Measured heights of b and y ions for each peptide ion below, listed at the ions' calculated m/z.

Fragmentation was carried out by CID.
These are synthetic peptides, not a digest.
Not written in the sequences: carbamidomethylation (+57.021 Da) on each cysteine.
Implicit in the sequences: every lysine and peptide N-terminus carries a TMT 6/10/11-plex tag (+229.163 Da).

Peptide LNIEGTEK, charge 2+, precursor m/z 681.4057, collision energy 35
343.254 : 370 "b1"
376.276 : 450 "y1"
457.297 : 470 "b2"
505.318 : 150 "y2"
570.381 : 410 "b3"
606.366 : 150 "y3"
663.387 : 1000 "y4"
699.424 : 740 "b4"
756.445 : 130 "b5"
792.430 : 670 "y5"
857.493 : 110 "b6"
905.514 : 270 "y6"
986.536 : 340 "b7"
1019.557 : 710 "y7"

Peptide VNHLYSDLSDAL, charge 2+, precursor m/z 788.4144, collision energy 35
443.282 : 10 "b2"
472.264 : 20 "b6²⁺"
518.282 : 20 "y5"
529.777 : 170 "b7²⁺"
580.340 : 60 "b3"
586.319 : 340 "b8²⁺"
629.835 : 140 "b9²⁺"
687.349 : 1000 "b10²⁺"
693.424 : 120 "b4"
720.341 : 20 "y7"
722.867 : 930 "b11²⁺"
856.488 : 110 "b5"
883.404 : 30 "y8"
943.520 : 30 "b6"
1058.547 : 60 "b7"
1171.631 : 40 "b8"

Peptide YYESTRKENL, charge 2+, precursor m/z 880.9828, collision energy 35
393.234 : 90 "b1"
538.817 : 100 "y7²⁺"
556.297 : 60 "b2"
603.338 : 30 "y8²⁺"
685.339 : 230 "b3"
693.893 : 130 "b7²⁺"
732.445 : 110 "y4"
758.414 : 600 "b8²⁺"
772.371 : 50 "b4"
815.435 : 1000 "b9²⁺"
873.419 : 210 "b5"
888.546 : 10 "y5"
989.594 : 30 "y6"
1029.520 : 70 "b6"
1076.626 : 170 "y7"
1205.669 : 60 "y8"
1368.732 : 110 "y9"

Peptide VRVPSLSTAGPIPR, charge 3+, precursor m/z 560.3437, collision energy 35
175.119 : 75 "y1"
241.658 : 62 "y4²⁺"
243.174 : 225 "b2²⁺"
270.169 : 38 "y5²⁺"
272.172 : 150 "y2"
292.708 : 25 "b3²⁺"
329.239 : 38 "b1"
341.234 : 12 "b4²⁺"
356.211 : 12 "y7²⁺"
384.750 : 162 "b5²⁺"
385.256 : 100 "y3"
441.292 : 188 "b6²⁺"
456.269 : 125 "y9²⁺"
482.309 : 325 "y4"
484.808 : 213 "b7²⁺"
485.340 : 162 "b2"
499.785 : 50 "y10²⁺"
535.332 : 225 "b8²⁺"
539.330 : 913 "y5"
548.311 : 325 "y11²⁺"
570.851 : 325 "b9²⁺"
584.408 : 38 "b3"
597.846 : 25 "y12²⁺"
599.361 : 1000 "b10²⁺"
610.367 : 425 "y6"
647.888 : 225 "b11²⁺"
675.896 : 62 "y13²⁺"
681.461 : 38 "b4"
704.430 : 925 "b12²⁺"
711.415 : 238 "y7"
752.956 : 162 "b13²⁺"
768.493 : 50 "b5"
798.447 : 300 "y8"
881.577 : 50 "b6"
911.531 : 100 "y9"
968.609 : 62 "b7"
998.563 : 25 "y10"
1069.657 : 25 "b8"
1095.616 : 75 "y11"
1140.694 : 25 "b9"
1194.684 : 12 "y12"
1197.715 : 62 "b10"